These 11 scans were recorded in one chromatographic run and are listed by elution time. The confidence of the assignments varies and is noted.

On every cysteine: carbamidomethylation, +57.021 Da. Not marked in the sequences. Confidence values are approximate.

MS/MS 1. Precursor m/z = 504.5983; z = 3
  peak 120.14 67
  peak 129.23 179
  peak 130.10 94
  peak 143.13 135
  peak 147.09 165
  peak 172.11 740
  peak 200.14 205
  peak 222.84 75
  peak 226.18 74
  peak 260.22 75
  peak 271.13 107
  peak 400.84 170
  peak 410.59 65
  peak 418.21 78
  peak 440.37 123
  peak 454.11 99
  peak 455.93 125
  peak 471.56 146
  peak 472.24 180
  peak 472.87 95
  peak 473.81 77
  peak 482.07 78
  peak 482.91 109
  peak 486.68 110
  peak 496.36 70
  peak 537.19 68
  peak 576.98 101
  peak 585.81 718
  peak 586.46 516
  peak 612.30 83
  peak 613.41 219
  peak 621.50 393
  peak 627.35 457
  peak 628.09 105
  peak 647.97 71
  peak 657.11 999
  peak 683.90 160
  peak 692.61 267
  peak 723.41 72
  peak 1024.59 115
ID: none found

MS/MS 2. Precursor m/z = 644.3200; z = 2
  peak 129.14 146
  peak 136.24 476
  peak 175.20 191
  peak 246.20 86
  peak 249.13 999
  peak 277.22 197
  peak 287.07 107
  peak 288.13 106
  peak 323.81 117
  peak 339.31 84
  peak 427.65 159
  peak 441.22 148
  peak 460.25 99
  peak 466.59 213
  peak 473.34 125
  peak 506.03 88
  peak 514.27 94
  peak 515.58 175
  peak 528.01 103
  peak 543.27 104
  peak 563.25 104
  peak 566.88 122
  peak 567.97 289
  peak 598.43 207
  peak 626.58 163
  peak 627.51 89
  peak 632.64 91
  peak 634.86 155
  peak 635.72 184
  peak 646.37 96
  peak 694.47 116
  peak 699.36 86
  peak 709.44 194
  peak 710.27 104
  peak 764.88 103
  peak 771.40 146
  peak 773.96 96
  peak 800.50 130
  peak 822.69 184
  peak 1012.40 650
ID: unidentified

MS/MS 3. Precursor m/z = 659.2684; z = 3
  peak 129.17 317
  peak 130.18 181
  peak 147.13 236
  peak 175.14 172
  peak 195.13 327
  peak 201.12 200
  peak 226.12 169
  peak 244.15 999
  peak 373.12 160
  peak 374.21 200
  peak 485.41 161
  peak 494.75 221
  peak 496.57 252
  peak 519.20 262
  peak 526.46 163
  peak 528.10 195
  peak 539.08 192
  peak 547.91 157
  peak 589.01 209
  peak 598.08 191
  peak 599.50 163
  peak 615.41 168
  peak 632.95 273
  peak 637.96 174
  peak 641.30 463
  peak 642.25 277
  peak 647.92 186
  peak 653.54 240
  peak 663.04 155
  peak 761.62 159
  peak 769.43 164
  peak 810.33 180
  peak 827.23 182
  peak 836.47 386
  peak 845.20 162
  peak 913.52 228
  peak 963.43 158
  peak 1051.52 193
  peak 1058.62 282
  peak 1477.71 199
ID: unidentified

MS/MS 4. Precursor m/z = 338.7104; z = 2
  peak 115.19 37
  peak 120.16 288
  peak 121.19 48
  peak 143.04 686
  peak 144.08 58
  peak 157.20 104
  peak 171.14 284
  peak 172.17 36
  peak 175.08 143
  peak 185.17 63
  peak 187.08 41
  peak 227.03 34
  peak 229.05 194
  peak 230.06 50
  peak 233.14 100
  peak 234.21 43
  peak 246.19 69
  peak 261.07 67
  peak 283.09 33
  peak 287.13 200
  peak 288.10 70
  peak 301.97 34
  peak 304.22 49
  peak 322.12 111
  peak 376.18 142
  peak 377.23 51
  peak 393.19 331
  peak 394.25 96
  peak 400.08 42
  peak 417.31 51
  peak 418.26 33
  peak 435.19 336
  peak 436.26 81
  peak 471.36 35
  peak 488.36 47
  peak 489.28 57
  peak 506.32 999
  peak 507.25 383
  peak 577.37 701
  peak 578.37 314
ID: unassigned

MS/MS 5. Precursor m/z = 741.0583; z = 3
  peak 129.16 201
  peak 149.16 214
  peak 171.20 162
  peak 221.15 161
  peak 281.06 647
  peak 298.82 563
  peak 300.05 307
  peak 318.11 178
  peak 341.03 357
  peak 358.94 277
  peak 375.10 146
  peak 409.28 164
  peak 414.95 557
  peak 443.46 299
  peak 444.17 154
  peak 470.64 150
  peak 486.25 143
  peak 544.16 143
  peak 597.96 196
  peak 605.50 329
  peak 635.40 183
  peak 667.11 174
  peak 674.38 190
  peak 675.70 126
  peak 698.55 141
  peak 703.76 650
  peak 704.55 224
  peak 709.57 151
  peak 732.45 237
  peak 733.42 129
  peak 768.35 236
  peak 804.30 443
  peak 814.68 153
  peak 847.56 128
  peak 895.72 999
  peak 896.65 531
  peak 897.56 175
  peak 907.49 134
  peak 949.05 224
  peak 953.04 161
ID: no reliable match

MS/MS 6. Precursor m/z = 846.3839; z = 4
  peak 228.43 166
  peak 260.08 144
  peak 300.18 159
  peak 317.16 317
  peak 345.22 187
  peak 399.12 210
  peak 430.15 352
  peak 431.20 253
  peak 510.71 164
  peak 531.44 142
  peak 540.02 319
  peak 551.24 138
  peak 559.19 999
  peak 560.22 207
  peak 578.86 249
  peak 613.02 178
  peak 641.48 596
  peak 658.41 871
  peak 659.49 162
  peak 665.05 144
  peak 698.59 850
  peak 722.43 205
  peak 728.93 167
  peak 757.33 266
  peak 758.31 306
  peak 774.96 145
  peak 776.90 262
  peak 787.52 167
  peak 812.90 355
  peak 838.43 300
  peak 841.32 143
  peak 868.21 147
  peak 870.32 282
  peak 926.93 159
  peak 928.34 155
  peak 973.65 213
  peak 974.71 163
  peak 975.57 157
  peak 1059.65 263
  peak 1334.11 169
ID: not identified

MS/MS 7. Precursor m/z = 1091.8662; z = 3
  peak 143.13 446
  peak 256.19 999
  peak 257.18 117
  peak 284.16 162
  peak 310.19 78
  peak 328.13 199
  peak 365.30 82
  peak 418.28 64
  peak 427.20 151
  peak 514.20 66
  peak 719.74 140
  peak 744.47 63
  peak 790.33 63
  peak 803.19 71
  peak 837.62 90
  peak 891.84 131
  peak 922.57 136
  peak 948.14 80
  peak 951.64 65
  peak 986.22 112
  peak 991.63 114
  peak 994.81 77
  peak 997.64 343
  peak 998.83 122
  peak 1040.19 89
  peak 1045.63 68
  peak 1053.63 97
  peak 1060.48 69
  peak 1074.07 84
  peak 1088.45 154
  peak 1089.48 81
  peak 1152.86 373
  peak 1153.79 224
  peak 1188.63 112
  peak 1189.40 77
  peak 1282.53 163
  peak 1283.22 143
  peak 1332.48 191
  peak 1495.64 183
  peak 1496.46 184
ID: unassigned

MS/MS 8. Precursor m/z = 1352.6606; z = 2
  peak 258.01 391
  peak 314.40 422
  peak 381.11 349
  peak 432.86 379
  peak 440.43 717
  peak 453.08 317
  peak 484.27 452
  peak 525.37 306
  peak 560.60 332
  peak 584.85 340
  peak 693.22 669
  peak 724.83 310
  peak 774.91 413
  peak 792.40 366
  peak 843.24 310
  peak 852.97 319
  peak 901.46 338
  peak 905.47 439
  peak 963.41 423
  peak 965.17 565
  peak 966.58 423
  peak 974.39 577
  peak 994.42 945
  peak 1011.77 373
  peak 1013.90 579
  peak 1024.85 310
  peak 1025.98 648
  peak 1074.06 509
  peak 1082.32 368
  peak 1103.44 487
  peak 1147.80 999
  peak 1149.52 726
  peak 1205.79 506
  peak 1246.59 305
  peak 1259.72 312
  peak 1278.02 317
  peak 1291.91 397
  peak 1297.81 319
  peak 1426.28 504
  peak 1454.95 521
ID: none found

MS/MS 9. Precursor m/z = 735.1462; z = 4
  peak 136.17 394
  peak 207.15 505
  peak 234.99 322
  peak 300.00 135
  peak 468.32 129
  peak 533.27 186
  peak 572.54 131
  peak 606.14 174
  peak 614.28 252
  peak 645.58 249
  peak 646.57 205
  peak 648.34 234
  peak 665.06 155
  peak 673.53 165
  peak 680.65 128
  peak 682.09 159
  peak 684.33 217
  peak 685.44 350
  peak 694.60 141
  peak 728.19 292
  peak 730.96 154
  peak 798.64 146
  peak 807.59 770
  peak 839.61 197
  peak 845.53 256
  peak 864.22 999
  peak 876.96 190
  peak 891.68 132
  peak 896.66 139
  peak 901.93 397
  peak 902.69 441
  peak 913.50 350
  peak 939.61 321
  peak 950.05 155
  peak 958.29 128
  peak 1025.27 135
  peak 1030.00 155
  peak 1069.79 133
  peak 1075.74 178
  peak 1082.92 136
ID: AYLGLGSNIGDKAAMLAGAVEHLAATPGIR (90%)
Molecular formula: C129H213N37O39S; Mass error: +0.5 ppm; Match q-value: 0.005
Ions assigned: y27+++ 864.22, y25+++ 807.59, a2 207.15, y28+++ 901.93, Imm-Y 136.17, y7 685.44, b2 234.99, y6 614.28, y17++ 839.61, y14++ 682.09, p-H2O++++ 730.96, y8 798.64, y21++ 1025.27, y9++ 468.32

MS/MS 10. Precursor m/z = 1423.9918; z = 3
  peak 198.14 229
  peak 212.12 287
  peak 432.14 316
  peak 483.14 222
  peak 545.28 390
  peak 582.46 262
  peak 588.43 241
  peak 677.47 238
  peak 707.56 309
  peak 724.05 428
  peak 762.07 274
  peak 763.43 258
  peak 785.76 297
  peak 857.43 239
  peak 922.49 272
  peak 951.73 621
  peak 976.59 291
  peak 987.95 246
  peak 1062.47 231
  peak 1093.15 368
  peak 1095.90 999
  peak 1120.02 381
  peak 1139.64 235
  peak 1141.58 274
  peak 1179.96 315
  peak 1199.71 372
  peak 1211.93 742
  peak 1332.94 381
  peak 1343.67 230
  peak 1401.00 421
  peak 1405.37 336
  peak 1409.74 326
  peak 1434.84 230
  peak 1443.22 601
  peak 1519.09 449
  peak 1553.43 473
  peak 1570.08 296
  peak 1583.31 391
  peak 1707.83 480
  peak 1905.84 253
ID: no reliable match

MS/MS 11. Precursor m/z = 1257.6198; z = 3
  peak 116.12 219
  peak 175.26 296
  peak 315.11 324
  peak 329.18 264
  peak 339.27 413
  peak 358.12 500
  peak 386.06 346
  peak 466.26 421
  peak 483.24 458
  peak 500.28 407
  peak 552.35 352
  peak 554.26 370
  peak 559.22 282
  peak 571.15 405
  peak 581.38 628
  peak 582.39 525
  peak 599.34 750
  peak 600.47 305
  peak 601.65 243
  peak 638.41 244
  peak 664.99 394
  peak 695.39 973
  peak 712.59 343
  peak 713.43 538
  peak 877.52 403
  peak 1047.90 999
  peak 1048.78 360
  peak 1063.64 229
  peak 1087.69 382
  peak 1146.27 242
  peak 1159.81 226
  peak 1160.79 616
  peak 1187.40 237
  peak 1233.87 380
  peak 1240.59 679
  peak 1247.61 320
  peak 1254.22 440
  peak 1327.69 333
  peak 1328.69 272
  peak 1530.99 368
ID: NVAASGVIPQISVIMGPCAGGDVYSPAMTDFIFMVR (90%)
Molecular formula: C167H264N42O49S4; Mass error: +0.9 ppm; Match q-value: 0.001
Ions assigned: b22++ 1047.90, b8-NH3 695.39, b7 599.34, b7-H2O 581.38, b6-NH3 483.24, b6 500.28, y4 552.35, y11 1327.69, b7 isotope 600.47, y1 175.26, y11 isotope 1328.69, y21++ 1146.27

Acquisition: This sample is of Methylorubrum extorquens PA1 origin. Recorded for this sample: strain: PA1; material: bacterial cells. Protease used: trypsin. Mass spectrometer: Orbitrap Fusion. Fragmentation method: HCD. Fragment tolerance: 0.5 m/z.